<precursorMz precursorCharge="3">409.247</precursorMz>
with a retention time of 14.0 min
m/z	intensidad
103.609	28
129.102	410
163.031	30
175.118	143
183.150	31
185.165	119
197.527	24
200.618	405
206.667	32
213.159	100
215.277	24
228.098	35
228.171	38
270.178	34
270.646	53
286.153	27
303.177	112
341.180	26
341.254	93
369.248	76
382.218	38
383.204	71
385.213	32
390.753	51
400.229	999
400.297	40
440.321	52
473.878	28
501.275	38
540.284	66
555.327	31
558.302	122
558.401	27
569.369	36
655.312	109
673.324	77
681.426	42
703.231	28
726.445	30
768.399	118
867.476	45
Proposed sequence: VKIVLDGTPQR
Confidence in the match: firm
PTMs: none
Elemental formula: C54H96N16O16
Calculated mass: 1224.7190 Da
Bond coverage: 9 of 10
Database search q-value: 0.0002
Observed mass: 1224.719 Da
Fragment matches:
y(1)	175.118
internal IV-CO	185.165
y(3) 2+	200.618
internal IV	213.159
b(2)	228.171
y(5)-H2O 2+	270.646
y(2)-NH3	286.153
y(2)	303.177
b(3)	341.254
y(3)-H2O	382.218
y(3)-NH3	383.204
y(3)	400.229
b(4)	440.321
y(4)	501.275
y(5)-H2O	540.284
y(5)	558.302
y(6)-H2O	655.312
y(6)	673.324
y(7)-H2O	768.399
y(8)-H2O	867.476

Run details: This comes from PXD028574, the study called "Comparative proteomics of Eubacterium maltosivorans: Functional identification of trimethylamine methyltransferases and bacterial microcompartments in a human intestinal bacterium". Sample origin: Eubacterium maltosivorans. Sample details: material: cells; medium: basal medium with 2.5 g/L peptone and 2.5 g/L yeast extract; time: late exponential phase. Proteolysis was carried out with trypsin. Fragmentation: HCD; instrument: Orbitrap Exploris 480.